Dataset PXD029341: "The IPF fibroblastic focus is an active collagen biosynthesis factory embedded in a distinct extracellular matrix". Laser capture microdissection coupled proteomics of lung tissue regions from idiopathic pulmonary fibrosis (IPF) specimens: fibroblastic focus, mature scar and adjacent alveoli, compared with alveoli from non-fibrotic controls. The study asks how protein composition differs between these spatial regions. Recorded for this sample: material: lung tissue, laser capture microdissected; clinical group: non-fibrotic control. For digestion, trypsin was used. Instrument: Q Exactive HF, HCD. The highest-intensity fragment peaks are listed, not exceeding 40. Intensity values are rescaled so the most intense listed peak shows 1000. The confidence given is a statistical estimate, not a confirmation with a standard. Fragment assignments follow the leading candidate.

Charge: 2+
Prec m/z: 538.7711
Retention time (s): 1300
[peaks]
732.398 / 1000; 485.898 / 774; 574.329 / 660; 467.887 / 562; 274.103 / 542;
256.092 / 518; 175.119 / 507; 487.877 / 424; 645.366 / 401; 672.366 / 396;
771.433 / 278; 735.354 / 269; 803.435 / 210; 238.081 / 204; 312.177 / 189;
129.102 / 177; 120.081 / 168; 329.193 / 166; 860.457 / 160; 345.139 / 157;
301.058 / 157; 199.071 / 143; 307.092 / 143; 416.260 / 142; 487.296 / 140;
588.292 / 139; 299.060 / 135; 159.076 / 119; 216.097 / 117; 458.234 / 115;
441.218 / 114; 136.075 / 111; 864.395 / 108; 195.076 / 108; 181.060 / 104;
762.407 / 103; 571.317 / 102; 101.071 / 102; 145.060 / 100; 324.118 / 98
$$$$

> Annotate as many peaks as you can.
175.119: y1 | 416.260: y3 | 487.296: y4 | 574.329: y5 | 645.366: y6 | 732.398: y7 | 803.435: y8 | 860.457: y9 | 274.103: b3 | 345.139: b4 | 199.071: b2-H2O | 256.092: b3-H2O | 145.060: internal SG | 159.076: internal AS | 216.097: internal SGA | 101.071: immonium Q

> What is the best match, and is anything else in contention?
(+42.01)-SSGASASALQR (99%)

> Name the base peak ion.
m/z 732.398 = y7; the last 7 residues (SASALQR), charge 1+.

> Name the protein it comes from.
Guanine nucleotide-binding protein G(I)/G(S)/G(O) subunit gamma-10 (GNG10, P50151), residues 2 to 12.

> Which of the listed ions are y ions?
y1, y3, y4, y5, y6, y7, y8 and y9.

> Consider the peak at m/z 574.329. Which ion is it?
The signal at m/z 574.329 is annotated y5: the last 5 residues (SALQR), charge 1+.